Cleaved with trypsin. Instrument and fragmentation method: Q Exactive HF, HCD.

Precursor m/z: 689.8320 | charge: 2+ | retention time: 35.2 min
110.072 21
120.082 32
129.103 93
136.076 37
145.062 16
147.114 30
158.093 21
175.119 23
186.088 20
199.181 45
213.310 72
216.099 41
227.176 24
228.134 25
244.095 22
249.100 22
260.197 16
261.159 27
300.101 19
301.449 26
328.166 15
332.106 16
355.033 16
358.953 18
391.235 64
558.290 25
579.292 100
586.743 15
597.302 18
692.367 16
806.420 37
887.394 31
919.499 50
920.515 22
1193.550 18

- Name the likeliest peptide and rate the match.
  NANC[+57.0215]INIPGSYR
Chance of being right: 99%

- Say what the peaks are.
  * 175.119 = y1
* 579.292 = y5
* 692.367 = y6
* 806.420 = y7
* 919.499 = y8
* 597.302 = y10++
* 186.088 = b2
* 158.093 = a2
* 136.076 = Imm-Y

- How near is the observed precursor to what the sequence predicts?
  Calculated m/z 689.8302 implies an error of +2.5 ppm.

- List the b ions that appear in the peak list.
  b2.

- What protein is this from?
  Fibrillin-2b isoform X2 (fbn2b, A0AC58IF03), residues 1824 to 1835; the same sequence is also encoded elsewhere (other genes: 1).

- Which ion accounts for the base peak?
  Ion y5 is the peak at m/z 579.292: the last 5 residues (PGSYR), charge 1+.